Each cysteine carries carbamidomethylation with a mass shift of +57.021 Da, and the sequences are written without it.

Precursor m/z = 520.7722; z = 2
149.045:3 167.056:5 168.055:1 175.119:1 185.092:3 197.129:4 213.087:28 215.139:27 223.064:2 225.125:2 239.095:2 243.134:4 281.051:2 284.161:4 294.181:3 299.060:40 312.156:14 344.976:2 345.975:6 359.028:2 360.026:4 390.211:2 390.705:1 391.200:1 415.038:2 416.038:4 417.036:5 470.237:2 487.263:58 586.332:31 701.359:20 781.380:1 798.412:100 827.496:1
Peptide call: EIPDVPTNR - 0.99
Formula: C44H73N13O16 | Calculated mass: 1039.5298 Da | Share of listed intensity explained: 77% | Stretches of unproven order: E1-I2, T7-N8
Marked peaks:
149.045 3 unknown
167.056 5 unknown
168.055 1 unknown
175.119 1 y1
185.092 3 internal-PD-CO
197.129 4 internal-VP
213.087 28 internal-PD
215.139 27 a2
223.064 2 unknown
225.125 2 b2-H2O
239.095 2 unknown
243.134 4 b2
281.051 2 unknown
284.161 4 unknown
294.181 3 unknown
299.060 40 unknown
312.156 14 internal-PDV
344.976 2 unknown
345.975 6 unknown
359.028 2 unknown
360.026 4 unknown
390.211 2 y3
390.705 1 y7-H2O++
391.200 1 y7-NH3++
415.038 2 unknown
416.038 4 unknown
417.036 5 unknown
470.237 2 y4-NH3
487.263 58 y4
586.332 31 y5
701.359 20 y6
781.380 1 y7-NH3
798.412 100 y7
827.496 1 unknown

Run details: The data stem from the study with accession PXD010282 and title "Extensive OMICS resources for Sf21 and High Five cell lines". Species listed for the study: Spodoptera frugiperda and Trichoplusia ni. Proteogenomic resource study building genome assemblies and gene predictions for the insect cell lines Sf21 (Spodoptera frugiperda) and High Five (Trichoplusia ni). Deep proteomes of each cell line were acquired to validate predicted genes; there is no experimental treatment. Conditions of this sample: strain: High Five; material: cells; extract: tryptic peptides, high pH reversed-phase prefractionated; method: MaxQuant Andromeda peak list, HCD FTMS. enzyme=trypsin. Note that fragments of known charge are reported as if singly charged.